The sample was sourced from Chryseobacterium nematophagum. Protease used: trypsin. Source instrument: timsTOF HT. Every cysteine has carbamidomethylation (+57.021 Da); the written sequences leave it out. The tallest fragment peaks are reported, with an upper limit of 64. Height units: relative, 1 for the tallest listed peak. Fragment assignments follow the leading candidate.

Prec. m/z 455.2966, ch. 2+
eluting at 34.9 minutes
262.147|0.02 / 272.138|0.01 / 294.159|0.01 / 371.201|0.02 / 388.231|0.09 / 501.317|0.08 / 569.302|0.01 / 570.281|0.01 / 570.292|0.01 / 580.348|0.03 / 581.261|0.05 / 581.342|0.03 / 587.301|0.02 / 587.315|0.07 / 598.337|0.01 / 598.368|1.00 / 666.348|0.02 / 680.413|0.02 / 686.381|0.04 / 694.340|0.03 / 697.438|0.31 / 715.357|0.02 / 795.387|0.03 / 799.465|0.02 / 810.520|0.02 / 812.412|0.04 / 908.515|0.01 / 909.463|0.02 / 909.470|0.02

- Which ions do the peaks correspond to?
  m/z 272.138: y2-NH3
m/z 371.201: y3-NH3
m/z 388.231: y3
m/z 501.317: y4
m/z 581.342: y5-NH3
m/z 598.368: y5
m/z 680.413: y6-NH3
m/z 697.438: y6
m/z 810.520: y7

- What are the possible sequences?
  VIVPIVNR - 99%

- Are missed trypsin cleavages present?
  Missed sites: 0.